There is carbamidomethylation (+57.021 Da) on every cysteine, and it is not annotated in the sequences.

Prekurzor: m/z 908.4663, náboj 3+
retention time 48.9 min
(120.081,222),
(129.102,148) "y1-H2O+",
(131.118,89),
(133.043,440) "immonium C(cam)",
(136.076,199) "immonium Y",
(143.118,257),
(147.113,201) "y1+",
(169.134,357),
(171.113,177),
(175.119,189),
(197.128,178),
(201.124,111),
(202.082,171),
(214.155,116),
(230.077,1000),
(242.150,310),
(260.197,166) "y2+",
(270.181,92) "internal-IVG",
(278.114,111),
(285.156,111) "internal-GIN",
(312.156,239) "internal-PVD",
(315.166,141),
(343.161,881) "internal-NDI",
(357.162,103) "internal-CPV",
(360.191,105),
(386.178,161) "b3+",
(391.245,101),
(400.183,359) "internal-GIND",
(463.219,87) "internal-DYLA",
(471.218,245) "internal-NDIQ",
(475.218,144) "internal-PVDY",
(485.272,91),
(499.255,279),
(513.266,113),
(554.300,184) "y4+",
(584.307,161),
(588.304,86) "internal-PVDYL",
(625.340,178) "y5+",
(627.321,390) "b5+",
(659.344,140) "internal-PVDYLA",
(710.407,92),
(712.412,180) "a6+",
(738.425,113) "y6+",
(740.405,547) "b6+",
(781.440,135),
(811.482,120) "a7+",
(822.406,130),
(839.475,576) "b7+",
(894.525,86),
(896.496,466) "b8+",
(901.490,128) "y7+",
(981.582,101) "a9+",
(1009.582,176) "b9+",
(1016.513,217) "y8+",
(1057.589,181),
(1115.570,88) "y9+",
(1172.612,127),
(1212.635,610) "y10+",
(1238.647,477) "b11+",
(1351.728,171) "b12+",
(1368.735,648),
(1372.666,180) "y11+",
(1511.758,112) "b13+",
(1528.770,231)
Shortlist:
1. RNDIQIVGINDLCPVDYLAYMLK (high, 99%)
Precursor mass error: -1.9 ppm; Explained intensity: 60%; Cleavages seen: 17 of 22; Neutral mass: 2722.377 Da; Order taken from the database: R1-D3, I4-Q5, N10-D11, Y20-M21

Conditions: The peptides result from digestion with trypsin. The peptide ions were fragmented by HCD; the mass spectrometer was Q Exactive HF.